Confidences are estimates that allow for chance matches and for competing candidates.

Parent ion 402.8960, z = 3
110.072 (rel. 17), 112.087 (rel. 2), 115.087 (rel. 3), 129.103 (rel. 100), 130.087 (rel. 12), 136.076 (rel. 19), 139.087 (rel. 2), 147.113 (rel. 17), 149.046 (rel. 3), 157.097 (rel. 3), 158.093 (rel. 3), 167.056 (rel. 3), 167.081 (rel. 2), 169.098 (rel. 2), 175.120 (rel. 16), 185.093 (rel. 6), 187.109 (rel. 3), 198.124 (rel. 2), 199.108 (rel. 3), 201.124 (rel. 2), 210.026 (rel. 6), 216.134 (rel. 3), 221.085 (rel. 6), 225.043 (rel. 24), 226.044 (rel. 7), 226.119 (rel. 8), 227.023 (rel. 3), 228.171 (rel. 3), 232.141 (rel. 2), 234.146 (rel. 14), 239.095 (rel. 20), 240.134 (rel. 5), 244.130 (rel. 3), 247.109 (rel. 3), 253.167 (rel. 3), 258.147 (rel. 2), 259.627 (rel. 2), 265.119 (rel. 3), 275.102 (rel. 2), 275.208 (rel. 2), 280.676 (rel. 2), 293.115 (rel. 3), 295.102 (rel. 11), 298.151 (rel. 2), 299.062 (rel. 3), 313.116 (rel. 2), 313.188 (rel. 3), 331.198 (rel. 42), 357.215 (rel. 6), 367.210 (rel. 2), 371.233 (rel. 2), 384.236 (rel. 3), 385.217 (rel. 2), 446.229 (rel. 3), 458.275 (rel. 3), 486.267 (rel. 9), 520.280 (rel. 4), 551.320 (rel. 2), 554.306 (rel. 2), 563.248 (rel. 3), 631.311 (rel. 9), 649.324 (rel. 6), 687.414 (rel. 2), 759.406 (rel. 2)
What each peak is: 147.113 = y1+, 234.146 = y2+, 331.198 = y3+, 446.229 = y4+, 687.414 = y6+, 554.306 = y9++, 228.171 = b2+, 357.215 = b3+, 520.280 = b4+, 129.103 = y1-H2O+, 130.087 = y1-NH3+, 216.134 = y2-H2O+, 313.188 = y3-H2O+, 157.097 = y3-H2O++, 136.076 = Y immonium
Ranking: {"VKEYLKDPSK": "near certain, 99%"}
Mods: none
Precursor error: +0.5 ppm
Matched intensity: 50%
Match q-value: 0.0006
Precursor neutral mass: 1205.666 Da
Order not shown by the fragments: L5-K6

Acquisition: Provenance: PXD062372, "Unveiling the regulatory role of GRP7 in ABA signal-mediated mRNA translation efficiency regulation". The specimen is from Arabidopsis thaliana. Anti-FLAG immunoprecipitation from three-day-old seedlings; elution in SDS buffer, Coomassie gel, in-gel DTT reduction, iodoacetamide alkylation, trypsin digestion, acetonitrile peptide extraction; nanoLC-MS/MS on Q Exactive. Recorded for this sample: material: seedlings, 3 days old; strain: Col-0; genotype: wild type (no FLAG tag); extract: anti-FLAG immunoprecipitate; method: in-gel digest, nanoLC-MS/MS Q Exactive. Peptides were generated by digestion with trypsin. Fragmentation: HCD.